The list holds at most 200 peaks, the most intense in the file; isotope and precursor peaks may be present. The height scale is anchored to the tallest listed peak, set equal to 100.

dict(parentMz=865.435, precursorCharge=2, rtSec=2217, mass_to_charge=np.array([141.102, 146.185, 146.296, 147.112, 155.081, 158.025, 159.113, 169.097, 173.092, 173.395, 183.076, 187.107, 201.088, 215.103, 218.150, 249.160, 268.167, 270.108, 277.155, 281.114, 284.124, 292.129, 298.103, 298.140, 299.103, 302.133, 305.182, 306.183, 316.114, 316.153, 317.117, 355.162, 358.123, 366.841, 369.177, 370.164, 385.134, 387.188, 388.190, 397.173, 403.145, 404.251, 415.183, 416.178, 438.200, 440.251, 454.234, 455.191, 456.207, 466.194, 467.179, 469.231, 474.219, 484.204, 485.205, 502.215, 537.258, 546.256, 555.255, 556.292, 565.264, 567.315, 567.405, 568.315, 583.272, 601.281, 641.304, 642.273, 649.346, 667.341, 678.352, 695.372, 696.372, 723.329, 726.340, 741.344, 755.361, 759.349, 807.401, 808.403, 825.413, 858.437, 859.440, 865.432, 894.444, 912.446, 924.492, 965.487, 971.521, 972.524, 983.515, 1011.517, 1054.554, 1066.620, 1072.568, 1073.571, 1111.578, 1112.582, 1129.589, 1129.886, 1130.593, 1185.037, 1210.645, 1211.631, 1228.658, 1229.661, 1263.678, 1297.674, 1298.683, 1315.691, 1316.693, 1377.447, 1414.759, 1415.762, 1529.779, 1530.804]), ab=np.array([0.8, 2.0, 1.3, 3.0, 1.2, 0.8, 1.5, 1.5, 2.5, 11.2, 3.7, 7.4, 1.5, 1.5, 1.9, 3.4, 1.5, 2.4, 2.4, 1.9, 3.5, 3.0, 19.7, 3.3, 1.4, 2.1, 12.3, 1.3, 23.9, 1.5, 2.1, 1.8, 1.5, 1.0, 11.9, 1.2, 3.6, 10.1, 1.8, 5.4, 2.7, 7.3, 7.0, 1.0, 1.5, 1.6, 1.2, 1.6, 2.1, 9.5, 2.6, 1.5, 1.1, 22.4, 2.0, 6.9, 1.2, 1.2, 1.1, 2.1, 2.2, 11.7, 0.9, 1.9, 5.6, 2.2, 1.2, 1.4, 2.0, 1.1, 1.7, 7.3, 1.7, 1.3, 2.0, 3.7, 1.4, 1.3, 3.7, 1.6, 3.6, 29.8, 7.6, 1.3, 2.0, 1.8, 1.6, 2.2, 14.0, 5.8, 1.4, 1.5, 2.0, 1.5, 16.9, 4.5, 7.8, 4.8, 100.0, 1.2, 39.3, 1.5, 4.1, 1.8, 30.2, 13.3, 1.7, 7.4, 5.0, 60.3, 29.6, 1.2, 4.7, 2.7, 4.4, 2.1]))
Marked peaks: 147.112 y_1+, 218.150 y_2+, 305.182 y_3+, 404.251 y_4+, 567.315 y_5+, 695.372 y_6+, 858.437 y_7+, 971.521 y_8+, 1072.568 y_9+, 1129.589 y_10+, 1228.658 y_11+, 1315.691 y_12+, 1414.759 y_13+, 1529.779 y_14+, 201.088 b_2+, 316.114 b_3+, 415.183 b_4+, 502.215 b_5+, 601.281 b_6+, 759.349 b_8+, 678.352 y_6-NH3+, 1054.554 y_9-H2O+, 1111.578 y_10-H2O+, 556.292 y_10-H2O++, 1210.645 y_11-H2O+, 1211.631 y_11-NH3+, 1297.674 y_12-H2O+, 649.346 y_12-H2O++, 183.076 b_2-H2O+, 298.103 b_3-H2O+, 397.173 b_4-H2O+, 484.204 b_5-H2O+, 583.272 b_6-H2O+, 741.344 b_8-H2O+, 173.092 a_2+, 387.188 a_4+, 474.219 a_5+, 865.432 precursor++, 159.113 VS-CO internal, 169.097 VS-H2O internal, 187.107 VS internal, 215.103 DV internal, 249.160 IY-CO internal, 277.155 IY internal, 284.124 DVS-H2O internal, 292.129 YQ internal, 302.133 DVS internal, 455.191 YQY internal, 299.103 b_3-H2O+ iso1, 306.183 y_3+ iso1, 317.117 b_3+ iso1, 388.190 a_4+ iso1, 485.205 b_5-H2O+ iso1, 568.315 y_5+ iso1, 696.372 y_6+ iso1, 859.440 y_7+ iso1, 972.524 y_8+ iso1, 1073.571 y_9+ iso1, 1112.582 y_10-H2O+ iso1, 1130.593 y_10+ iso1, 1229.661 y_11+ iso1, 1298.683 y_12-H2O+ iso1, 1316.693 y_12+ iso1, 1415.762 y_13+ iso1
Peptide matches:
1. EADVSVGTIYQYVSAK (99%)
Modifications: none | Intensity explained: 84% | Backbone bonds with an ion: 14 of 15 | Source protein: HTH-type transcriptional regulator BetI (betI2, A0A0D8FQ59) | Position in protein: 53-68 | Neutral mass: 1728.855 Da | Order taken from the database: E1-A2

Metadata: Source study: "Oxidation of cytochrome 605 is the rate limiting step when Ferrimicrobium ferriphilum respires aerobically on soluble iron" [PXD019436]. The biological material was derived from Ferrimicrobium acidiphilum DSM 19497. Conditions of this sample: run type: fraction series; strain: DSM 19497; material: cells; fraction: basic reverse phase fraction 11. Protein digestion was performed with trypsin. These are HCD spectra acquired on Orbitrap Fusion.